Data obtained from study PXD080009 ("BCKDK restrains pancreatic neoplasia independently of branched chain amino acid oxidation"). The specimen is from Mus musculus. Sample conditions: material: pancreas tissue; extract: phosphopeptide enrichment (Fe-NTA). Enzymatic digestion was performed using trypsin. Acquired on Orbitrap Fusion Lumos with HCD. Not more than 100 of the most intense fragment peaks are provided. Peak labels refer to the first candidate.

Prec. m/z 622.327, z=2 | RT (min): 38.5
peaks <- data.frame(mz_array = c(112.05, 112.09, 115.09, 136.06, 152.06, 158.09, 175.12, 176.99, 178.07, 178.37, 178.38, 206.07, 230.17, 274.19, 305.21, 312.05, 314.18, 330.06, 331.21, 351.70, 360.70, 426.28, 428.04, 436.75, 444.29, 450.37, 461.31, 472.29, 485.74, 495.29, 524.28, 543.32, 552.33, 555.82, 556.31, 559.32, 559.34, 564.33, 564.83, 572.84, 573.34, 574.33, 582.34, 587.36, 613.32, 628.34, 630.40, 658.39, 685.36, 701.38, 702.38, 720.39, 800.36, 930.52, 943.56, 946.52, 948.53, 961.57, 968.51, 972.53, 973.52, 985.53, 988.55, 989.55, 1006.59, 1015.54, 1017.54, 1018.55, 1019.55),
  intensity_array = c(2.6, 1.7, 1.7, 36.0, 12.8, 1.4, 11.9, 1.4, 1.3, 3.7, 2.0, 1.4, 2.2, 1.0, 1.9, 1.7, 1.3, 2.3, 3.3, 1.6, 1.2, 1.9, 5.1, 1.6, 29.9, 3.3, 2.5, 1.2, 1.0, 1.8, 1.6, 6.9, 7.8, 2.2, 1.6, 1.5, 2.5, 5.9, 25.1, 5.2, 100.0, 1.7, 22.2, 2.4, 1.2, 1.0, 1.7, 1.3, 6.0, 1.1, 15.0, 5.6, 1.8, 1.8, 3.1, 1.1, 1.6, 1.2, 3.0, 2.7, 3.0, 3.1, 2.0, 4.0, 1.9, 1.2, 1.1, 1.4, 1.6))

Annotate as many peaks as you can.
  175.12 y_1 +R
  274.19 y_2 +V
  331.21 y_3 +G
  444.29 y_4 +I
  559.32 y_5 +D
  461.31 b_1 +[TMTpro]-R
  800.36 b_4 +GS[Phospho]D
  485.74 b_6²⁺ +IG
  158.09 y_1-NH3
  314.18 y_3-NH3
  426.28 y_4-H2O
  628.34 y_6-H3PO4
  685.36 y_7-H3PO4
  587.36 b_3-H3PO4
  702.38 b_4-H3PO4
  351.70 b_4-H3PO4²⁺
  436.75 b_6-H3PO4²⁺
  573.34 p-H3PO4²⁺
  613.32 p-H2O²⁺
  112.09 immonium R-NH3
  305.21 intact tag

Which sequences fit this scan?
[TMTpro]-RGS[Phospho]DIGVR
Confidence in the match: confident, 99%

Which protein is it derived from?
SH3 domain-binding protein 5-like (Sh3bp5l, Q99LH9), residues 375 to 382; number of other genes with the same peptide: 1.